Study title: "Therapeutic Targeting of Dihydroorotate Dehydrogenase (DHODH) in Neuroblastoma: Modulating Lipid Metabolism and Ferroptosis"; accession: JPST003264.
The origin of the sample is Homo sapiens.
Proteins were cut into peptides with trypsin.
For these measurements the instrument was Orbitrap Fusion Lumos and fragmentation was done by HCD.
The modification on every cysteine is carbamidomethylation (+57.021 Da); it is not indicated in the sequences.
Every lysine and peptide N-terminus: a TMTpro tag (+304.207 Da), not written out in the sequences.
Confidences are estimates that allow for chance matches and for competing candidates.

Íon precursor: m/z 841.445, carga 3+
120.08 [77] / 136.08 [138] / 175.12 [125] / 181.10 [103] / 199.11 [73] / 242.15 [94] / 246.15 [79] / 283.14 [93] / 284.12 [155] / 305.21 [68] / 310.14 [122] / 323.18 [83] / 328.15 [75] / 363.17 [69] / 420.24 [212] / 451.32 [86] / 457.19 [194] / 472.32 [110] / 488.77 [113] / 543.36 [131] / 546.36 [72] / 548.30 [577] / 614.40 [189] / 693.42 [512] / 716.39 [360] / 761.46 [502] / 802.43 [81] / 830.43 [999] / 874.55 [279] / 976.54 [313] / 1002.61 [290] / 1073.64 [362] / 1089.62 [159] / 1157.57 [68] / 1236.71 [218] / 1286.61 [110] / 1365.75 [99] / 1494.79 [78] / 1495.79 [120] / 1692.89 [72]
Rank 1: DQPANPTEEYAQLFAALIAR - 0.99
Monoisotopic mass: 2521.3137 Da; Intensity explained: 81%; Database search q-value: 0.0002; Order not shown by the fragments: P3-A4, P6-T7
Interpreted peaks: imm(F) = 120.08; imm(Y) = 136.08; y_1 = 175.12; internal PT-18 = 181.10; internal PT = 199.11; internal QL = 242.15; y_2 = 246.15; internal PAN = 283.14; whole tag = 305.21; internal PTE-18 = 310.14; internal PTE = 328.15; internal YAQ = 363.17; b_1 = 420.24; internal PTEE = 457.19; y_4 = 472.32; y_5 = 543.36; b_2 = 548.30; y_6 = 614.40; b_4 = 716.39; y_7 = 761.46; a_5 = 802.43; b_5 = 830.43; y_8 = 874.55; y_9 = 1002.61; y_10 = 1073.64; b_8 = 1157.57; y_11 = 1236.71; b_9 = 1286.61; y_12 = 1365.75; y_13 = 1494.79; y_13 iso1 = 1495.79; y_15 = 1692.89